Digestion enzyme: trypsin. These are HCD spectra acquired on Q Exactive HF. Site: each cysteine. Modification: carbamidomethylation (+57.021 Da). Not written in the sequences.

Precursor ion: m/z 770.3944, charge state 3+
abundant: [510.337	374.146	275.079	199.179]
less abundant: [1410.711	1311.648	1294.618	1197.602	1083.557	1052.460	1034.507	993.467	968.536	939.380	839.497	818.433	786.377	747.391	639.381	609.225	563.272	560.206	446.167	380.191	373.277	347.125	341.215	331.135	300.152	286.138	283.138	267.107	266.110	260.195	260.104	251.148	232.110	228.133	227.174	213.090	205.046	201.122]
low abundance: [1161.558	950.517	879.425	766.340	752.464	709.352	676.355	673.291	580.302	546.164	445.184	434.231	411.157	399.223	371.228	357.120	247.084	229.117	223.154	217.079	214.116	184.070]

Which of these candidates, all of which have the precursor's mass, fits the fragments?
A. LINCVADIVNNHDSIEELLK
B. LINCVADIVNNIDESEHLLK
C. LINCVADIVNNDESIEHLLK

C, which is LINCVADIVNNDESIEHLLK. The matched b and y ions number 9 for A, 11 for B and 14 for C.

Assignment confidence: 99%
Annotated peaks:
a2+	199.179
b2+	227.174
y2+	260.195
int(VAD)	286.138
int(ADI)	300.152
b3+	341.215
y3+	373.277
int(NCV)	374.146
int(IEH)	380.191
int(VADI)	399.223
int(NCVA)	445.184
int(CVAD)	446.167
y4+	510.337
y5+	639.381
y6+	752.464
b7+	786.377
y7+	839.497
y8-H2O+	950.517
y8+	968.536
y9+	1083.557
y10+	1197.602
y11-NH3+	1294.618
y11+	1311.648
y12+	1410.711